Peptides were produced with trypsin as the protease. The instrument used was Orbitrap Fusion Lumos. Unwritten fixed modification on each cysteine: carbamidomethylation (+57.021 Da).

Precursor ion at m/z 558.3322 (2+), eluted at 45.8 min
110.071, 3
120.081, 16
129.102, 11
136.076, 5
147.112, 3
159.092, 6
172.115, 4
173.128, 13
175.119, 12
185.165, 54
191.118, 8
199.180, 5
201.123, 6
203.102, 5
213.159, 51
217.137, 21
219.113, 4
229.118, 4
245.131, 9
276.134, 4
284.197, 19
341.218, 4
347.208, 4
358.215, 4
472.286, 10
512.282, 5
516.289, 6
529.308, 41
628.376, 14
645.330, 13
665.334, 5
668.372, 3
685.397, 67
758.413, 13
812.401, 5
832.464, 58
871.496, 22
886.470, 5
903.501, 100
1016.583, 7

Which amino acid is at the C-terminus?
R, arginine.

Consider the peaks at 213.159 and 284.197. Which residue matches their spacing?
Delta = 71.038; match: alanine (A) (residue mass 71.037).

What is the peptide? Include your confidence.
- VLAFGVGPSIR	0.99

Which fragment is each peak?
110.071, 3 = ?
120.081, 16 = immonium F
129.102, 11 = ?
136.076, 5 = ?
147.112, 3 = ?
159.092, 6 = ?
172.115, 4 = ?
173.128, 13 = int. SI-CO
175.119, 12 = y1+
185.165, 54 = a2+
191.118, 8 = int. AF-CO
199.180, 5 = ?
201.123, 6 = int. SI
203.102, 5 = ?
213.159, 51 = b2+
217.137, 21 = ?
219.113, 4 = int. AF
229.118, 4 = ?
245.131, 9 = ?
276.134, 4 = int. AFG
284.197, 19 = b3+
341.218, 4 = ?
347.208, 4 = ?
358.215, 4 = ?
472.286, 10 = y4+
512.282, 5 = y5-NH3+
516.289, 6 = ?
529.308, 41 = y5+
628.376, 14 = y6+
645.330, 13 = ?
665.334, 5 = ?
668.372, 3 = y7-NH3+
685.397, 67 = y7+
758.413, 13 = ?
812.401, 5 = ?
832.464, 58 = y8+
871.496, 22 = ?
886.470, 5 = y9-NH3+
903.501, 100 = y9+
1016.583, 7 = y10+
Probably mixed in: MILLEINNR [z=2] - 245.13 b2+; 358.22 b3+; 516.29 y4+; 645.33 y5+; 758.41 y6+; 871.50 y7+